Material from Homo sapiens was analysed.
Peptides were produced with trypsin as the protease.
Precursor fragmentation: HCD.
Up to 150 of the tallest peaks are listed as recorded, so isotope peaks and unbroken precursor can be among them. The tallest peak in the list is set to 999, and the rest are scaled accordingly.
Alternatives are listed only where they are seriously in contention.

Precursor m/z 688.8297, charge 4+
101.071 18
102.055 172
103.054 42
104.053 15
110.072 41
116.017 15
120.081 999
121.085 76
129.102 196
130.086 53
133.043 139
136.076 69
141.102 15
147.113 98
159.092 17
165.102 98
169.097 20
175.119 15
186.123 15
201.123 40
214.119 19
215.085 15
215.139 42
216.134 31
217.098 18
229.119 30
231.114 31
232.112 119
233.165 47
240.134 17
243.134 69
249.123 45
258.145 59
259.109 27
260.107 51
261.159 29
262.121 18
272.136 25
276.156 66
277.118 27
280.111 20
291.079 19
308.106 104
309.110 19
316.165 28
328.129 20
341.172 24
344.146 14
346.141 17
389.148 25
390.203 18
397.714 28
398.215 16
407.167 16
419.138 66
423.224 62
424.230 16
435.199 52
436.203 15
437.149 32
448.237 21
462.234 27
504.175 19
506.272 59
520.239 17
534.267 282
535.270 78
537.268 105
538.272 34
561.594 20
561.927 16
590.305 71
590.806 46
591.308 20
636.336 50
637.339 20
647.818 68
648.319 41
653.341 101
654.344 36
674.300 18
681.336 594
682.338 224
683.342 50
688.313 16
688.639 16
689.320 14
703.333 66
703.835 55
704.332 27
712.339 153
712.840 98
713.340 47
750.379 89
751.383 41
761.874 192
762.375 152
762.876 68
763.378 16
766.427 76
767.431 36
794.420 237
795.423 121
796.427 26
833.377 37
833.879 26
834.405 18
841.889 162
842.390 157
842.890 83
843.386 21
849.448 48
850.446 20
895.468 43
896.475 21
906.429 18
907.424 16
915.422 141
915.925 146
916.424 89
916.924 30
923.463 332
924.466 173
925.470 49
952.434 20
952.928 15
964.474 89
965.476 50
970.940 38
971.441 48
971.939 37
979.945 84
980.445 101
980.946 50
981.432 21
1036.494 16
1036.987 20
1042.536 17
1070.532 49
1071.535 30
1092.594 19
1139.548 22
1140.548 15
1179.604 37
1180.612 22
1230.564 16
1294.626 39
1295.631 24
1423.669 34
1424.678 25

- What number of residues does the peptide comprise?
  The peptide has 22 residues.

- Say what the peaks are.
  imm(F) = 120.081 | b5 = 681.336 | b7 = 923.463 | b4 = 534.267 | b6 = 794.420 | b5 13C = 682.338 | y1-H2O = 129.102 | y13++ = 761.874 | b7 13C = 924.466 | imm(E) = 102.055 | y14++ = 841.889 | y14++ 13C = 842.390 | y12++ = 712.339 | y13++ 13C = 762.375 | y15++ 13C = 915.925 | y15++ = 915.422 | imm(C(cam)) = 133.043 | b6 13C = 795.423 | int(C(+57.02)V-CO) = 232.112 | y4 = 537.268 | int(FC(+57.02)) = 308.106 | y16++ 13C = 980.445 | a5 = 653.341 | y1 = 147.113 | y12++ 13C = 712.840 | y8 = 964.474 | y6 = 750.379 | y15++ 13C2 = 916.424 | y16++ = 979.945 | y14++ 13C2 = 842.890 | b4 13C = 535.270 | imm(F) 13C = 121.085 | a6 = 766.427 | y10++ = 590.305 | int(IE) = 243.134 | imm(Y) = 136.076 | y13++ 13C2 = 762.876 | y11++ = 647.818 | int(EFC(+57.02)-H2O) = 419.138 | y12-H2O++ = 703.333 | y2 = 276.156 | y3 = 423.224 | y2-H2O = 258.145 | a4 = 506.272 | y12-H2O++ 13C = 703.835 | y1-NH3 = 130.086 | b3 = 435.199 | int(C(+57.02)V) = 260.107 | y5 = 636.336 | y8 13C = 965.476 | y16++ 13C2 = 980.946 | b5 13C2 = 683.342 | b7 13C2 = 925.470 | b8 = 1070.532 | y7 = 849.448 | y16-H2O++ 13C = 971.441 | int(FI-CO) = 233.165 | y12++ 13C2 = 713.340 | y10++ 13C = 590.806 | int(EF-CO) = 249.123 | a7 = 895.468 | int(IE-CO) = 215.139 | y6 13C = 751.383 | y11++ 13C = 648.319 | int(VE-CO) = 201.123 | y11 = 1294.626 | y16-H2O++ = 970.940 | y10 = 1179.604 | y14-NH3++ = 833.377 | y16-H2O++ 13C2 = 971.939 | a5 13C = 654.344 | a6 13C = 767.431 | y4 13C = 538.272 | y12 = 1423.669 | int(EFC(+57.02)) = 437.149 | int(SK) = 216.134 | y15++ 13C3 = 916.924 | int(VE) = 229.119 | b8 13C = 1071.535 | int(FI) = 261.159 | b6++ = 397.714 | int(EF-H2O) = 259.109 | y12-H2O++ 13C2 = 704.332 | b7++ = 462.234 | int(EF) = 277.118 | b6 13C2 = 796.427 | y14-NH3++ 13C = 833.879 | b2 = 272.136 | int(C(+57.02)VE) = 389.148 | y12 13C = 1424.678 | y11 13C = 1295.631 | b5++ = 341.172 | y10 13C = 1180.612 | a7 13C = 896.475 | y14++ 13C3 = 843.386 | int(FC(+57.02)-CO) = 280.111 | y5 13C = 637.339 | y17++ 13C = 1036.987 | y14+++ = 561.594 | b15++ = 952.434 | y7 13C = 850.446 | y10++ 13C2 = 591.308 | int(C(+57.02)VED) = 504.175 | int(VN) = 214.119 | int(FC(+57.02)) 13C = 309.110 | int(FIE) = 390.203 | b7-NH3 = 906.429 | int(NF) = 262.121 | a8 = 1042.536 | y4-NH3 = 520.239 | y17++ = 1036.494 | b9 = 1230.564 | b7-NH3 13C = 907.424 | y3 13C = 424.230 | b6++ 13C = 398.215 | y13++ 13C3 = 763.378 | y14+++ 13C = 561.927 | int(VN-CO) = 186.123 | b15++ 13C = 952.928 | b3 13C = 436.203 | int(VED) = 344.146

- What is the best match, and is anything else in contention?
  1. RDYVFIEFC(+57.02)VEDSKDVNVNFEK: confident

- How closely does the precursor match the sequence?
  Calculated m/z 688.8285 implies an error of +1.7 ppm.

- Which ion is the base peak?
  m/z 120.081 is labelled imm(F), which refers to the immonium ion of phenylalanine.